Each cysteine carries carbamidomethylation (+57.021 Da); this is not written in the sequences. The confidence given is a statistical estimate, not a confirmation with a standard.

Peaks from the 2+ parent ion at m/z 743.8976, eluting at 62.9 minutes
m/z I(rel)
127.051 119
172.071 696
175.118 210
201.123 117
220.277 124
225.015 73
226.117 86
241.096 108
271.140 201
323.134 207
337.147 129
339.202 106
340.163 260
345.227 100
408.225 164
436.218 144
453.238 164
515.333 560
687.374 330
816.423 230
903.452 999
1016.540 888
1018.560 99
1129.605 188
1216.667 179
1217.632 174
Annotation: 172.07 [b2], 175.12 [y1], 201.12 [internal SI], 271.14 [b3], 340.16 [b4-H2O], 345.23 [y3], 453.24 [b5-H2O], 515.33 [y5], 687.37 [y7], 816.42 [y8], 903.45 [y9], 1016.54 [y10], 1129.61 [y11], 1216.67 [y12]
ID: GNVSIISEGDAVGLR (99%)
Elemental formula: C62H107N19O23 | Calculated mass: 1485.7787 Da | Mass error: +1.3 ppm | Cleavages seen: 10 of 14 | Precursor neutral mass: 1485.781 Da | Stretches of unproven order: G1-N2, G9-D10, A11-V12, G13-L14

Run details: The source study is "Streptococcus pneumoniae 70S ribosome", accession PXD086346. The sample was sourced from Streptococcus pneumoniae TIGR4. Experimental condition: strain: TIGR4; material: purified 70S ribosome; genotype: wild type; extract: in-gel trypsin digest, three gel slices. Peptides were generated by digestion with trypsin. The mass spectrometer used for acquisition was Q Exactive HF.